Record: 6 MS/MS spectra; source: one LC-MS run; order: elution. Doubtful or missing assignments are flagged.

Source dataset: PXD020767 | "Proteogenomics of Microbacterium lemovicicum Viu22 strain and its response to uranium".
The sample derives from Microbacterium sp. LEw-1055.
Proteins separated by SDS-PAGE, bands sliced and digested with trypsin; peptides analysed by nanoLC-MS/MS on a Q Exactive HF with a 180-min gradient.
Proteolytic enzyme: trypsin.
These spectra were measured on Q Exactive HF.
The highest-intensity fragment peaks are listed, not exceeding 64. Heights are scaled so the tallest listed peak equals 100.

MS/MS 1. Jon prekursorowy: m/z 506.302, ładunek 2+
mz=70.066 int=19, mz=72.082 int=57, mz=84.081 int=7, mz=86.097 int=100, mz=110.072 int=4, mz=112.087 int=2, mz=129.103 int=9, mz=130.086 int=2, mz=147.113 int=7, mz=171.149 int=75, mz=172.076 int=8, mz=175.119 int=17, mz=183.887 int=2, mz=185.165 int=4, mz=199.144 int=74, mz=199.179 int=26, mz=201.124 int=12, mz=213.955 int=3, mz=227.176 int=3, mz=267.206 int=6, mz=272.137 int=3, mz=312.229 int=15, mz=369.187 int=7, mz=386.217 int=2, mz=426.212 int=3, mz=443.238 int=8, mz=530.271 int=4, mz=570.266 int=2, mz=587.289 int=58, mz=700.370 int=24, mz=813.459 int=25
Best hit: VVIIGSGPNR (very high, 99%)
Mods: none
Matched intensity: 89%
Order not shown by the fragments: P8-N9
Assignments:
70.066: imm P
72.082: imm V
86.097: imm L/I
112.087: imm R-17
171.149: a2
175.119: y1
199.144: b2
199.179: II-28 internal
227.176: II internal
272.137: y2-17
312.229: b3
369.187: y3-17
386.217: y3
426.212: y4-17
443.238: y4
530.271: y5
570.266: y6-17
587.289: y6
700.370: y7
813.459: y8

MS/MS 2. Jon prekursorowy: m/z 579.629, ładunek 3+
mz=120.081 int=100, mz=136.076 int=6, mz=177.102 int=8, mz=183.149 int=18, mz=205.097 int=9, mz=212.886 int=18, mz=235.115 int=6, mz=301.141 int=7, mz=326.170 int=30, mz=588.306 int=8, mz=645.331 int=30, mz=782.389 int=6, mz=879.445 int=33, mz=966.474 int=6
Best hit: FGQPLDLSPHGPATSGR (high, 90%)
Mods: none
Matched intensity: 81%
Order not shown by the fragments: F1-G2, Q3-L7, P12-R17
Assignments:
120.081: imm F
177.102: a2
205.097: b2
326.170: PLD internal
588.306: y6
645.331: y7
782.389: y8
879.445: y9
966.474: y10

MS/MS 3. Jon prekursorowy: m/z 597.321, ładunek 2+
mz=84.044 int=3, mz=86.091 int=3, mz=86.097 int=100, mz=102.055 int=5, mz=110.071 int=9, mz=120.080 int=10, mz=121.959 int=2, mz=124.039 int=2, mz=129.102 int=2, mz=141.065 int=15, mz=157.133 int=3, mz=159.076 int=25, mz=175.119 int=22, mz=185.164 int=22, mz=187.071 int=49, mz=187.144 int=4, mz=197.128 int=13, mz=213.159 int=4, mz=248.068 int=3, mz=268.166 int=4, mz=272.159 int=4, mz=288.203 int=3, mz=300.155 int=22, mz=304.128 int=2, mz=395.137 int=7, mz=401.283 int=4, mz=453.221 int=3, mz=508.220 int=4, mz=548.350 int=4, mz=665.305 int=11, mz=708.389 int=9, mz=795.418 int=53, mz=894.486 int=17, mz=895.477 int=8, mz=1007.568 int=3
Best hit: GELVSC[+57.0215]FLLR (very high, 99%)
Mods: carbamidomethylation on C6
Matched intensity: 82%
Order not shown by the fragments: G1-E2
Assignments:
84.044: imm E-18
86.097: imm L/I
102.055: imm E
120.080: imm F
159.076: a2
175.119: y1
185.164: LV-28 internal
187.071: b2
213.159: LV internal
248.068: SC[+57.0215] internal
272.159: a3
288.203: y2
300.155: b3
395.137: SC[+57.0215]F internal
401.283: y3
508.220: SC[+57.0215]FL internal
548.350: y4
708.389: y5
795.418: y6
894.486: y7
1007.568: y8

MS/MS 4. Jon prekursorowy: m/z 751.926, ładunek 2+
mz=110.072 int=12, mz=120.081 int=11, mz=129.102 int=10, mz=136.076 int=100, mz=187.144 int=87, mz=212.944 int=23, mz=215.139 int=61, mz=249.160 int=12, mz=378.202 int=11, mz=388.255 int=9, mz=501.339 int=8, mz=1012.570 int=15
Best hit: TLYLGPDELLVAAK (high, 90%)
Mods: none
Matched intensity: 84%
Order not shown by the fragments: T1-L2, G5-L9, V11-K14
Assignments:
129.102: y1-18
136.076: imm Y
187.144: a2
215.139: b2
378.202: b3
388.255: y4
501.339: y5
1012.570: y10

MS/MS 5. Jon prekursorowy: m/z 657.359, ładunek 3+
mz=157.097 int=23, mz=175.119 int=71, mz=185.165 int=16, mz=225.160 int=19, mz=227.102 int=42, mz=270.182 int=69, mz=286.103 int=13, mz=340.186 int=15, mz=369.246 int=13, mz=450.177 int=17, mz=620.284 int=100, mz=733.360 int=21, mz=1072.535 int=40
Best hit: GVLVISSELPELLGIC[+57.0215]DR (high, 90%)
Mods: carbamidomethylation on C16
Matched intensity: 90%
Order not shown by the fragments: G1-V2, I5-L9, P10-L12, G14-I15, C16-D17
Assignments:
157.097: b2
175.119: y1
227.102: PE internal
270.182: b3
340.186: ELP internal
369.246: b4
450.177: y3
620.284: y5
733.360: y6
1072.535: y9

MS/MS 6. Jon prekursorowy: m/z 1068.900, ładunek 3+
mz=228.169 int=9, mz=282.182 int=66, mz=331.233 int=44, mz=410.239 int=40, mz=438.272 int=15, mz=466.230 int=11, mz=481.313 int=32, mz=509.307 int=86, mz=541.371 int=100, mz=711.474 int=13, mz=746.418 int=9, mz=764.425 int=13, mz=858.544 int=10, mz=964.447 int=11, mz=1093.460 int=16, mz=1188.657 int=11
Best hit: VGAPLAPGTPGPVDGADEVVAFAEEFGLPIAIK (low, 60%); else anything else (low, 40%)
Assignments:
282.182: APL internal
331.233: y3
438.272: b5
466.230: PGPVD internal
481.313: a6
509.307: b6
541.371: y5
711.474: y7
746.418: b9-18
764.425: b9
858.544: y8